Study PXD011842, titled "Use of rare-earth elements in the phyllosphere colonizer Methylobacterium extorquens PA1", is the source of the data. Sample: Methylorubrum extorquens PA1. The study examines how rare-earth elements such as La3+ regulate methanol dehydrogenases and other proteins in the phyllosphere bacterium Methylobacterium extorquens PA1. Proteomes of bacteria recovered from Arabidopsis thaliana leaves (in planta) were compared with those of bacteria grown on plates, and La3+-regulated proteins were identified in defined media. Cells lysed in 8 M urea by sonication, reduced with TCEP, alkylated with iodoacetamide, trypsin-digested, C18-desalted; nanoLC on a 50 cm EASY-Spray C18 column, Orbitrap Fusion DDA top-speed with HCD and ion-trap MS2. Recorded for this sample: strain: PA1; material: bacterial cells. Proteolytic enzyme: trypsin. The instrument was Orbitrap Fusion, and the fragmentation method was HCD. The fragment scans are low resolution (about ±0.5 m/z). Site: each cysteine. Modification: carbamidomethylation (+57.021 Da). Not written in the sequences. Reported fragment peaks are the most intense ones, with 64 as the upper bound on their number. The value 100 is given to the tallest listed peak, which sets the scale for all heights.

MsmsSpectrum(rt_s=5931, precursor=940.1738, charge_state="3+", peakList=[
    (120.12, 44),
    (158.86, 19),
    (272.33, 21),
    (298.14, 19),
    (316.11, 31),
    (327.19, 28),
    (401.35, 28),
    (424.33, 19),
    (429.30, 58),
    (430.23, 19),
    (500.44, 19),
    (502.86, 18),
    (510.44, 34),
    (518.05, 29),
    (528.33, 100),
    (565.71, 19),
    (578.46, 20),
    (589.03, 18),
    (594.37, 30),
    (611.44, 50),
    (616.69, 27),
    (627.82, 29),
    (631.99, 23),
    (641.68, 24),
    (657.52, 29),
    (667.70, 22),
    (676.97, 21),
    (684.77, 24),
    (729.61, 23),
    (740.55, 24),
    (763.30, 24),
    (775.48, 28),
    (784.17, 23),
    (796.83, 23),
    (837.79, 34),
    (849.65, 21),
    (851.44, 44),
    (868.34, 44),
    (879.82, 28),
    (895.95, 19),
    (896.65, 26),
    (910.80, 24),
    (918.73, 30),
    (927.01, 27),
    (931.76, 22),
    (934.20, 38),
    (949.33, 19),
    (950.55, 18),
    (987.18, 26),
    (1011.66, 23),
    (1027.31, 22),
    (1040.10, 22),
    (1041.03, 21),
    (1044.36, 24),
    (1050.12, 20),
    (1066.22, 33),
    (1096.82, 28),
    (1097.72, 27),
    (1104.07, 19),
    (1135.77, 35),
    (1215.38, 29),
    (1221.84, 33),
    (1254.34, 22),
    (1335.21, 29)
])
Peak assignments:
1221.84: y11
611.44: y11++
676.97: y12++ +M
1040.10: y20++
1096.82: y21++ +I
316.11: b3 +VTD
429.30: b4 +I
528.33: b5 +V
740.55: b7 +VI
684.77: b14++
578.46: y5-H2O
896.65: y17-H2O++
298.14: b3-H2O
510.44: b5-H2O
934.20: precursor-H2O+++
430.23: b4 isotope
Peptide: VTDIVVIVVAADDGVMPQTVEAIQHAK [very likely]
Formula: C124H208N32O40S; Calculated monoisotopic mass: 2817.4946 Da; Mass error: +1.8 ppm; Explained intensity: 31%; Protein match: Translation initiation factor IF-2 (infB, A0A2N9AQR3); Protein positions: 558-584; Species: Methylorubrum extorquens; Order not fixed by the main ion series: V1-D3, V8-G14, P17-K27